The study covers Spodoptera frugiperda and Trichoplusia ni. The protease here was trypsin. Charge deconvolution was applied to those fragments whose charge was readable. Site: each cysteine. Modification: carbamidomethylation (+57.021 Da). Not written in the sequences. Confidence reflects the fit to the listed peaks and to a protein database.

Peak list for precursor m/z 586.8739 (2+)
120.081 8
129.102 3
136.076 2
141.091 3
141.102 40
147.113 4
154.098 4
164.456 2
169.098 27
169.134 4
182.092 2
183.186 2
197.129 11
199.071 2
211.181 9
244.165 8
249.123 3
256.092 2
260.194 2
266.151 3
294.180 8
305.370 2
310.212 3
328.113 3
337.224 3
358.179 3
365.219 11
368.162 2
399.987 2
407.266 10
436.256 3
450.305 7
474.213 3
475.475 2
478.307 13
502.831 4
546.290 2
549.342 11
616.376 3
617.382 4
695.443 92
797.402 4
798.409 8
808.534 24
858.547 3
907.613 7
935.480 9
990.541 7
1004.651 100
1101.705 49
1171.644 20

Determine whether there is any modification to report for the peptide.
Modifications to report: none.

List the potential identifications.
APPVLPPVAALK
Conf.: secure, 99%
Next best: none close

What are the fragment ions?
1004.65 y10, 695.44 y7, 1101.71 y11, 141.10 a2, 169.10 b2, 808.53 y8, 478.31 b5, 549.34 int PPVAAL, 365.22 b4, 197.13 int PV, 407.27 int PPVL, 294.18 int PPV, 907.61 y9, 147.11 y1, 169.13 int PV-CO, 502.83 y10²⁺, 266.15 b3, 337.22 a4, 310.21 int PVL, 436.26 int PPVAA, 129.10 y1-H2O, 260.19 y2

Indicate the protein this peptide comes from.
Leucine-rich repeat-containing protein 4B (LOC118265358, A0A9R0CYT7, Spodoptera frugiperda), residues 615 to 626; it is shared, with other genes numbering 2.

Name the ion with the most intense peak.
The annotation at m/z 1004.651 is y10, which stands for the last 10 residues (PVLPPVAALK), charge 1+.

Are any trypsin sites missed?
Missed sites: 0.

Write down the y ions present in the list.
y1, y2, y7, y8, y9, y10 and y11.